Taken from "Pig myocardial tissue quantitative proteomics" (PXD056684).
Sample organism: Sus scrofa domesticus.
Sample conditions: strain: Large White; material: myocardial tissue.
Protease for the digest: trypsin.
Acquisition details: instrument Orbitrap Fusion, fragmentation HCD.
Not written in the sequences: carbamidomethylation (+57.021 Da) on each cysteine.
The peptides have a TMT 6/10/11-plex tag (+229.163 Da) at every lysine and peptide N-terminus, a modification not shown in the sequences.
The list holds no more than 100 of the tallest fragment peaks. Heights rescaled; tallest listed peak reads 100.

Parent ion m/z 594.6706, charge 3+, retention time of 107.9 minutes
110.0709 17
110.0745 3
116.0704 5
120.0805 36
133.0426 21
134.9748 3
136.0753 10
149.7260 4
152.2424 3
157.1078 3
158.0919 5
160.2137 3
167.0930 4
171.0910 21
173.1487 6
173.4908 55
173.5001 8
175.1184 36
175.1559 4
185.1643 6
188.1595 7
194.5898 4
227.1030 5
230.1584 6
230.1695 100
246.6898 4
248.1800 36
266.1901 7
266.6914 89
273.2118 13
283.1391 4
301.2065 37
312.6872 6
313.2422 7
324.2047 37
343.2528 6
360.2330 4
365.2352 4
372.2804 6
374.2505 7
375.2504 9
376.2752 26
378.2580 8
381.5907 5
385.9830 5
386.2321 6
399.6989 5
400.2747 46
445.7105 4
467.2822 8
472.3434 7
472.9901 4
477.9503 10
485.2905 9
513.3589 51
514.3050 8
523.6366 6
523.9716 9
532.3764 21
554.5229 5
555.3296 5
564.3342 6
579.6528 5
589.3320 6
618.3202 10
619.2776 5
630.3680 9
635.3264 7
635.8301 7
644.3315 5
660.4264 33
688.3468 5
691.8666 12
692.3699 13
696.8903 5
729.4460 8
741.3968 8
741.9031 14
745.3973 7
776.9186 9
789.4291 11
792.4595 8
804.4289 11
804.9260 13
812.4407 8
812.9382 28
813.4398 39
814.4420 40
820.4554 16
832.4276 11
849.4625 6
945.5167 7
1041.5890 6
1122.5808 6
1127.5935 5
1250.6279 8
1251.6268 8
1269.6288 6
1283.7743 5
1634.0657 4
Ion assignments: 175.1184 = y1 +R | 532.3764 = y2 +K | 266.6914 = y2²⁺ | 324.2047 = y3²⁺ +D | 849.4625 = y5 +SD | 1122.5808 = y7 +CL | 635.3264 = y8²⁺ +F | 691.8666 = y9²⁺ +L | 741.3968 = y10²⁺ +V | 301.2065 = b1 +A | 400.2747 = b2 +V | 513.3589 = b3 +L | 660.4264 = b4 +F | 820.4554 = b5 +C | 1250.6279 = b9 | 157.1078 = y1-H2O | 158.0919 = y1-NH3 | 745.3973 = y4-NH3 | 832.4276 = y5-NH3 | 945.5167 = y6-NH3 | 1251.6268 = y8-H2O | 273.2118 = a1 | 372.2804 = a2 | 792.4595 = a5 | 120.0805 = F immonium | 133.0426 = C(cam) immonium | 230.1695 = intact tag | 635.8301 = y8²⁺ 13C | 692.3699 = y9²⁺ 13C
Candidate sequences:
#1 AVLFCLSDDKR [0.99]
Calculated mass: 1780.9911 Da
Intensity explained: 50%
Bonds covered: 9 of 10
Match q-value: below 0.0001
Protein match: Cofilin-2 (CFL2, Q5G6V9)
Location: 35-45
Species: Sus scrofa
Neutral mass: 1780.990 Da
Order not fixed by the main ion series: S7-D8